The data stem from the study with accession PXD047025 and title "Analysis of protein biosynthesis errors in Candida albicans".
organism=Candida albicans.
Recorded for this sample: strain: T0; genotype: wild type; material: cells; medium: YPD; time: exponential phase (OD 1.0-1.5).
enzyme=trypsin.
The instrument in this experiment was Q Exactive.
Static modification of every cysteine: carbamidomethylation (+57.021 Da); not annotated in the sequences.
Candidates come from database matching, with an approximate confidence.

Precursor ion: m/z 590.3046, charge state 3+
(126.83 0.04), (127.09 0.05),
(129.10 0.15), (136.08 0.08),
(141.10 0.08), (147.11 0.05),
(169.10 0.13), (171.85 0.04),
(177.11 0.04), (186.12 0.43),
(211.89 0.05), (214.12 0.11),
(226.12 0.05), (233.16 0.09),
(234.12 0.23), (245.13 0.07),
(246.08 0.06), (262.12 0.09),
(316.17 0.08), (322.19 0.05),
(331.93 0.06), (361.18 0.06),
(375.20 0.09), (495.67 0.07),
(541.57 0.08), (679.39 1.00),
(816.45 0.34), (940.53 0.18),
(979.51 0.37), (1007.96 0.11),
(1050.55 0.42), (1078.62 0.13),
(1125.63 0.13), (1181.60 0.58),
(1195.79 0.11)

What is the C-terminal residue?
Arginine (R).

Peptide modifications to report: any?
No, none.

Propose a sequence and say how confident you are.
NVNFIMAYHPFIFR
Match confidence: 99%
Close rivals: none

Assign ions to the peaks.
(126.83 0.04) ?, (127.09 0.05) ?,
(129.10 0.15) ?, (136.08 0.08) imm Y,
(141.10 0.08) ?, (147.11 0.05) ?,
(169.10 0.13) ?, (171.85 0.04) ?,
(177.11 0.04) ?, (186.12 0.43) a2,
(211.89 0.05) ?, (214.12 0.11) b2,
(226.12 0.05) ?, (233.16 0.09) ?,
(234.12 0.23) internal NF-CO, (245.13 0.07) internal IM,
(246.08 0.06) ?, (262.12 0.09) internal NF,
(316.17 0.08) ?, (322.19 0.05) y2,
(331.93 0.06) ?, (361.18 0.06) ?,
(375.20 0.09) internal NFI, (495.67 0.07) ?,
(541.57 0.08) ?, (679.39 1.00) y5,
(816.45 0.34) y6, (940.53 0.18) ?,
(979.51 0.37) y7, (1007.96 0.11) ?,
(1050.55 0.42) y8, (1078.62 0.13) ?,
(1125.63 0.13) ?, (1181.60 0.58) y9,
(1195.79 0.11) ?

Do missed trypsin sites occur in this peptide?
Zero.

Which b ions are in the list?
b2.

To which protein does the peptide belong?
Nif3p (NIF3, A0A1D8PMG0), residues 71 to 84.

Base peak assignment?
m/z 679.39 represents y5, namely the last 5 residues (PFIFR), charge 1+.